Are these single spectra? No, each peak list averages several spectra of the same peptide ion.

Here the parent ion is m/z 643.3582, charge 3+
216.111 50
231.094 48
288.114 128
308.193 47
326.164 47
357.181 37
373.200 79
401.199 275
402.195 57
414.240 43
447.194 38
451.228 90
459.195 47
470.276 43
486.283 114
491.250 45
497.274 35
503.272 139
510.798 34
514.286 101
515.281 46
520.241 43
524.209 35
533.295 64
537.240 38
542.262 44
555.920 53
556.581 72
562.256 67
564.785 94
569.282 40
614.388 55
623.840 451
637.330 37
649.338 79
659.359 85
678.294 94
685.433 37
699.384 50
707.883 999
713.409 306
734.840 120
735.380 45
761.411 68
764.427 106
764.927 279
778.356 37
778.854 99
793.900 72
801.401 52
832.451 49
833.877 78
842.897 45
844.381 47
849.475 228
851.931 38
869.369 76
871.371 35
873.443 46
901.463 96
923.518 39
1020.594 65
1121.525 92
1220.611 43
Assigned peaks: 614.388 y6 | 685.433 y7 +A | 923.518 y9 +TH | 1020.594 y10 +P | 510.798 y10^2 | 623.840 y12^2 +PE | 659.359 y13^2 +A | 707.883 y14^2 +P | 764.427 y15^2 +I | 849.475 y17^2 +GI | 231.094 b2 +TE | 288.114 b3 +G | 401.199 b4 +I | 514.286 b5 +I | 699.384 y14-NH3^2 | 761.411 b8-H2O | 373.200 a4 | 486.283 a5 | 562.256 int. PEPTH | 515.281 b5+i
Best match: TEGIIPAPEPTHAIAAAIR
Confidence: 99%
Chemical formula: C86H142N24O26
Calculated monoisotopic mass: 1927.0527 Da
Share of listed intensity explained: 50%
Bond coverage: 10 of 18
Order not shown by the fragments: T1-E2, P8-E9, T11-H12, I14-R19

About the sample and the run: Species sampled: Zea mays. Fragmentation was carried out by CID.